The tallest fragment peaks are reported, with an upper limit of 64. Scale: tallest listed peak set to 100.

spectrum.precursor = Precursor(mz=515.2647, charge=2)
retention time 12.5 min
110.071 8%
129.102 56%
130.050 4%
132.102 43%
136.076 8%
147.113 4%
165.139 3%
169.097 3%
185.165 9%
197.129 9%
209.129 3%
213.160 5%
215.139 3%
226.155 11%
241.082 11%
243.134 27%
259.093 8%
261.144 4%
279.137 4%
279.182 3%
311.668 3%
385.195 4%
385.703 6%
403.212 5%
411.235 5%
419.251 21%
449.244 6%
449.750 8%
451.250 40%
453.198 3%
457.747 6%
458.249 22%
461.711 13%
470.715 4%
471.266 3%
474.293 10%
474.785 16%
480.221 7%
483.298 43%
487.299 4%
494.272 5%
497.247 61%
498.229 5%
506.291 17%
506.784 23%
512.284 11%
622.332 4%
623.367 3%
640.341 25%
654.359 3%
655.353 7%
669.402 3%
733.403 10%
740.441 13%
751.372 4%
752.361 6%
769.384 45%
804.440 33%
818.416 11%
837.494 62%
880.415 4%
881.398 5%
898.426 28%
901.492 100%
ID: KPNATQEEL 99%
Modifications: none; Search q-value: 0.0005; Source protein: DnaJ homolog subfamily A member 1 (DNAJA1, P31689); Neutral mass: 1028.515 Da; Order taken from the database: K1-P2, N3-A4
Labelled peaks: 132.102 (y1 +L) | 261.144 (y2 +E) | 226.155 (b2 +KP) | 411.235 (b4 +NA) | 512.284 (b5 +T) | 640.341 (b6 +Q) | 769.384 (b7 +E) | 385.195 (b7 2+) | 898.426 (b8 +E) | 243.134 (y2-H2O) | 209.129 (b2-NH3) | 494.272 (b5-H2O) | 622.332 (b6-H2O) | 311.668 (b6-H2O 2+) | 751.372 (b7-H2O) | 752.361 (b7-NH3) | 880.415 (b8-H2O) | 881.398 (b8-NH3)

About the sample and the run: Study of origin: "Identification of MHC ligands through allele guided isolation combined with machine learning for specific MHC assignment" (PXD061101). The sample under study is from Homo sapiens. Sample conditions: strain: LP-1; material: cell line MHC class I immunopeptides; extract: 35% acetonitrile C18 elution. No protease digestion was performed before the peptides were measured. The fragmentation method was HCD, and the measurements were made on Q Exactive.